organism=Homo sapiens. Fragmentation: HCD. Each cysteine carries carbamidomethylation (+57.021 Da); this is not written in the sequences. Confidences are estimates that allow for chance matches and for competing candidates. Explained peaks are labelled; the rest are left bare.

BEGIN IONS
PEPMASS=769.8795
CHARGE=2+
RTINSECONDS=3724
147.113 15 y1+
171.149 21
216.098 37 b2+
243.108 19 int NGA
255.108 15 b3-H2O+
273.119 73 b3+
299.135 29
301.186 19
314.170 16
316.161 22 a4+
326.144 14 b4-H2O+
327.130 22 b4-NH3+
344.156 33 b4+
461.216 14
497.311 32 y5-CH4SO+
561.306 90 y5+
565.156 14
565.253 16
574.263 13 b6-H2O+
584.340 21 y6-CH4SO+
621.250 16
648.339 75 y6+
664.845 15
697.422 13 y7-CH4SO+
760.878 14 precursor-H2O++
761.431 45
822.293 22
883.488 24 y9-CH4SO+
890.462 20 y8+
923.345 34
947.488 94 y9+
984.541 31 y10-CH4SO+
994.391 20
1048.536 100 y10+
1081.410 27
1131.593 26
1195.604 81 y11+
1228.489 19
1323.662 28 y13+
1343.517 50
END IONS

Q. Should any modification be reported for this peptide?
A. Yes, it bears oxidation on M13.

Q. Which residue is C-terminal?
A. K = lysine.

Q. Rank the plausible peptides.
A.
- TNGAFTGEISPGM[+15.9949]IK	0.99

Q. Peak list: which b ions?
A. b2, b3 and b4.

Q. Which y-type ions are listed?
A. y1, y5, y6, y8, y9, y10, y11 and y13.

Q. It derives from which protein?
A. Triosephosphate isomerase (TPI1, P60174), residues 71 to 85.